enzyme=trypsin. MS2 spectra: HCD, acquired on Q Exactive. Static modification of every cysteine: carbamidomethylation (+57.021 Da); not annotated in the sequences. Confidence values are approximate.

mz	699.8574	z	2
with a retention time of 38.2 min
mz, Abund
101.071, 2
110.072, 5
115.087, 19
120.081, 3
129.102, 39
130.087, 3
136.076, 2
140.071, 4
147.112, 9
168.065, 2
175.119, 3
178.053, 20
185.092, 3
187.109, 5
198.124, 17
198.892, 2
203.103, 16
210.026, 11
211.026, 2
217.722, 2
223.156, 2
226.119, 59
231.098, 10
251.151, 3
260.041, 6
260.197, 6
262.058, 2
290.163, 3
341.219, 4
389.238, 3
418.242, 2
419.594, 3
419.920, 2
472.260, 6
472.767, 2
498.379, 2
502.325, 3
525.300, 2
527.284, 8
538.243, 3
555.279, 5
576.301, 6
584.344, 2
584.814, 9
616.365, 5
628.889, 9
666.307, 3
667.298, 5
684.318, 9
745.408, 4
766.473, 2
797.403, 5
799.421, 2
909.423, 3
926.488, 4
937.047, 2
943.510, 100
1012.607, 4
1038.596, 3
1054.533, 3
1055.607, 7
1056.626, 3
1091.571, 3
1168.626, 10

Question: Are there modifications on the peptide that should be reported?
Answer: Negative.

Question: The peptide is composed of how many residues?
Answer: The peptide has 12 residues.

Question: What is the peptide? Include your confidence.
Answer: TEPQPTENLEIK
Certainty: confident

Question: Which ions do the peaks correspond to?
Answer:
y(8)	943.510
PQ internal	226.119
y(1)-H2O	129.102
PQ-CO internal	198.124
a(2)	203.103
y(10)	1168.626
b(2)	231.098
y(10)++	584.814
PTENLE internal	684.318
y(1)	147.112
y(9)-H2O++	527.284
y(2)	260.197
y(10)-NH3++	576.301
y(8)++	472.260
PTENL internal	555.279
y(5)	616.365
y(6)	745.408
y(8)-NH3	926.488
y(1)-NH3	130.087
y(4)	502.325
y(9)-NH3	1054.533
y(3)	389.238
Imm-Q	101.071

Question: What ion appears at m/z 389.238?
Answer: The peak at m/z 389.238 comes from y(3), that is, the last 3 residues (EIK), charge 1+.

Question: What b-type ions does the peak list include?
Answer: b2.

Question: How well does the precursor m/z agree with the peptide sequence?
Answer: Calc. m/z 699.8592, error -2.6 ppm.

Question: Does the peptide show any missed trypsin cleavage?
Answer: There are none.